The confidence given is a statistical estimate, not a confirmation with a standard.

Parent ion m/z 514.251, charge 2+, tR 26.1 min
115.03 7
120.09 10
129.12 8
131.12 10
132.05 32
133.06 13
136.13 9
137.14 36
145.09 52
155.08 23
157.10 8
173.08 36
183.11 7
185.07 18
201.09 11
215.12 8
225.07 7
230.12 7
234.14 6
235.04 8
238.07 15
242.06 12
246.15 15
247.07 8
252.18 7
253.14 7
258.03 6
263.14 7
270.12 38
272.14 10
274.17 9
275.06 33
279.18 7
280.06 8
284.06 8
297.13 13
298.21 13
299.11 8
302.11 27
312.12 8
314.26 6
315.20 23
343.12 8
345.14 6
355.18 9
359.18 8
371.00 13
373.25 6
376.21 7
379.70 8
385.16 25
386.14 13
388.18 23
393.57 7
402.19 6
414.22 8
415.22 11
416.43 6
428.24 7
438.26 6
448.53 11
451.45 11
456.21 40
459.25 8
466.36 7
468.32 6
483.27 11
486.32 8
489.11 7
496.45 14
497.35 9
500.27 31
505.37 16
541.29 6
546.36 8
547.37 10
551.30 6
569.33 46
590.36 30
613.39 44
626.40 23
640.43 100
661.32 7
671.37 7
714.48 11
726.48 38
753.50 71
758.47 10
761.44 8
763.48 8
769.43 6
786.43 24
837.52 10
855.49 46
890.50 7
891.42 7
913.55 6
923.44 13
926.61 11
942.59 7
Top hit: NC(cam)LALADDK(+8) (almost certain)
PTMs: carbamidomethylation on C2 and a heavy SILAC label on K9
Formula: C35[13C]6H70N10[15N]2O16S
Calculated mass: 1026.4895 Da
Share of listed intensity explained: 33%
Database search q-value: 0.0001
Protein match: Core histone macro-H2A.1 (MACROH2A1, O75367)
Taxon: Homo sapiens
Neutral mass: 1026.487 Da
Order taken from the database: none
Explained peaks:
640.43	y6
753.50	y7
569.33	y5
456.21	y4
270.12	y2
137.14	y1-H2O
275.06	b2
385.16	y3
388.18	b3
155.08	y1
505.37	p-H2O 2+
758.47	b7
459.25	b4
252.18	y2-H2O
258.03	b2-NH3
913.55	y8
438.26	y4-H2O
551.30	y5-H2O

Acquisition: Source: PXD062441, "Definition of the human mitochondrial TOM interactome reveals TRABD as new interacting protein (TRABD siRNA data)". Species of origin: Homo sapiens. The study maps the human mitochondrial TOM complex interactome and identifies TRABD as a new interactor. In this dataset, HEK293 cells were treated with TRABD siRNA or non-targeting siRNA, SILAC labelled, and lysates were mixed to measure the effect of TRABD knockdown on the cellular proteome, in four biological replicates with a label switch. Recorded for this sample: strain: HEK293 Flp-In T-REx; material: whole cell lysate; medium: SILAC DMEM high glucose with 10% dialyzed FBS; time: 72 h after siRNA transfection; silac mix: TRABD siRNA versus non-targeting siRNA. The digest was prepared with trypsin. The mass spectrometer used was Orbitrap Ascend, with HCD as the fragmentation method. The fragment scans are low resolution (about ±0.5 m/z).